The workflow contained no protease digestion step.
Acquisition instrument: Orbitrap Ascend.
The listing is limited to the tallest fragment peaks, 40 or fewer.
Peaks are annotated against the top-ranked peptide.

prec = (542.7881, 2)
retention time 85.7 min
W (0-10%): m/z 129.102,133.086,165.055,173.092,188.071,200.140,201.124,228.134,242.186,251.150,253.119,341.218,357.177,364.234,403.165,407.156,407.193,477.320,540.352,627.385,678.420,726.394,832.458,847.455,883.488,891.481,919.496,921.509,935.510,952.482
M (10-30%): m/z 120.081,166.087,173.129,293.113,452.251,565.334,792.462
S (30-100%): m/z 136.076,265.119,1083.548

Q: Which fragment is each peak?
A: 120.081 is imm F; 136.076 is imm Y; 166.087 is y1; 200.140 is internal KA; 228.134 is internal NL; 242.186 is internal LK; 253.119 is y2; 265.119 is a2; 293.113 is b2; 341.218 is internal NLL; 357.177 is internal ENL; 407.156 is b3; 452.251 is y4; 565.334 is y5; 678.420 is y6; 792.462 is y7; 832.458 is b7; 919.496 is b8; 921.509 is y8

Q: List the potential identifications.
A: YENLLKASF [0.99]

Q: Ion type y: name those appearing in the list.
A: y1, y2, y4, y5, y6, y7 and y8.

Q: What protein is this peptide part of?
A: Desmoplakin (DSP, P15924), residues 255 to 263.

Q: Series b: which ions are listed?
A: b2, b3, b7 and b8.